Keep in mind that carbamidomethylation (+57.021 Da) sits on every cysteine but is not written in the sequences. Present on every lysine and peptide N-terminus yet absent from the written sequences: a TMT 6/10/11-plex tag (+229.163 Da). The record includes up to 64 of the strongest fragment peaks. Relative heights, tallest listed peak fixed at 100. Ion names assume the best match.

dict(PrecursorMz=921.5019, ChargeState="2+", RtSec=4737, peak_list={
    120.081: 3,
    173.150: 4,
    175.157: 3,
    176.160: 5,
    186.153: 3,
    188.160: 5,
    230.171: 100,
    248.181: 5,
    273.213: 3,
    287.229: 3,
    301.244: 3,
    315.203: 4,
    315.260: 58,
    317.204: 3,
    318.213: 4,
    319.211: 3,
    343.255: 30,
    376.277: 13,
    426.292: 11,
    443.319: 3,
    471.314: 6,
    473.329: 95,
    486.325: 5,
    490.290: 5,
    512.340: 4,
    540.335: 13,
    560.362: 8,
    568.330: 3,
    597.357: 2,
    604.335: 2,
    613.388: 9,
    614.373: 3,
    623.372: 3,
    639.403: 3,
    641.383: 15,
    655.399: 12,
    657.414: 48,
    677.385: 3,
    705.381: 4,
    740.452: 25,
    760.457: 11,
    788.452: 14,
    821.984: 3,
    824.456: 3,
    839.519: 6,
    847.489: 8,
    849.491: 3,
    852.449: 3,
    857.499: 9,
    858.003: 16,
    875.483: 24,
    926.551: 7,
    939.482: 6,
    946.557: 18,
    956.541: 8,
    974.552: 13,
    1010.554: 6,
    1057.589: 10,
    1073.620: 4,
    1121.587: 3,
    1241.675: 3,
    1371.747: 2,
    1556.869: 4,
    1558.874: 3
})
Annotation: 120.08 imm(F), 230.17 whole tag, 315.26 a(1), 343.26 b(1), 376.28 y(1), 426.29 b(2)-CH4SO, 473.33 y(2), 490.29 b(2), 540.34 b(3)-CH4SO, 560.36 y(3), 604.34 b(3), 639.40 y(4)-H2O, 641.38 b(4)-CH4SO, 657.41 y(4), 677.39 a(4), 705.38 b(4), 740.45 y(5)-CH4SO, 788.45 b(5)-CH4SO, 824.46 a(5), 839.52 y(6)-CH4SO, 852.45 b(5), 875.48 b(6)-CH4SO, 926.55 y(7)-CH4SO, 939.48 b(6), 974.55 b(7)-CH4SO, 1073.62 y(8)-CH4SO, 1121.59 b(8)-CH4SO
Putative peptide: IM[Oxidation]NTFSVM[Oxidation]PSPK (prob. 99%)
Backbone bonds with an ion: 10 of 11
Precursor neutral mass: 1840.989 Da

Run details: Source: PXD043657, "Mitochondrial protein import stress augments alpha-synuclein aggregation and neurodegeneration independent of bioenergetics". Sampled organism(s): Mus musculus. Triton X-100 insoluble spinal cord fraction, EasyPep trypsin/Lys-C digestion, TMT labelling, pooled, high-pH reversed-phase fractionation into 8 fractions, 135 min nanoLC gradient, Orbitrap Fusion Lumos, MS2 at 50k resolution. Experimental condition: material: spinal cord, Triton X-100 insoluble fraction; extract: 0.5% Triton X-100 insoluble fraction. Cleavage enzyme: trypsin. Instrument of acquisition: Orbitrap Fusion Lumos.